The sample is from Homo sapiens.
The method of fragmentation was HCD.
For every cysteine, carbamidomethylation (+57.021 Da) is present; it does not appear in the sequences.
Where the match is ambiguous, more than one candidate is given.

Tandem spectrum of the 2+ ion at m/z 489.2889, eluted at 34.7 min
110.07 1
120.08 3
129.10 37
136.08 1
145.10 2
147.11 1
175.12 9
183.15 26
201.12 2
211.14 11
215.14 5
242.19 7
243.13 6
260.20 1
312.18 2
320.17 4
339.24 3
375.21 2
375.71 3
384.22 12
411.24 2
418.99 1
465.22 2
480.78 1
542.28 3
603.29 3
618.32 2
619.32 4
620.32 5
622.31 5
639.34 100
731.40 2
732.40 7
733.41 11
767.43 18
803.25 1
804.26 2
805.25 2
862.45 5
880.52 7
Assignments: y1+ (175.12), y2+ (312.18), y3+ (411.24), y4+ (542.28), y5+ (639.34), y5++ (320.17), y6+ (767.43), y6++ (384.22), y7+ (880.52), b2+ (211.14), b3+ (339.24), y5-NH3+ (622.31), y6-NH3++ (375.71), a2+ (183.15), internal LK (242.19), internal PMVH (465.22), imm. H (110.07)
Best hit: PLKPMVHR, probability 99%
Modified residues: none; Precursor mass error: -0.8 ppm; Intensity explained: 67%; Backbone bonds with an ion: 7 of 7; Protein's organism: Homo sapiens; Stretches of unproven order: none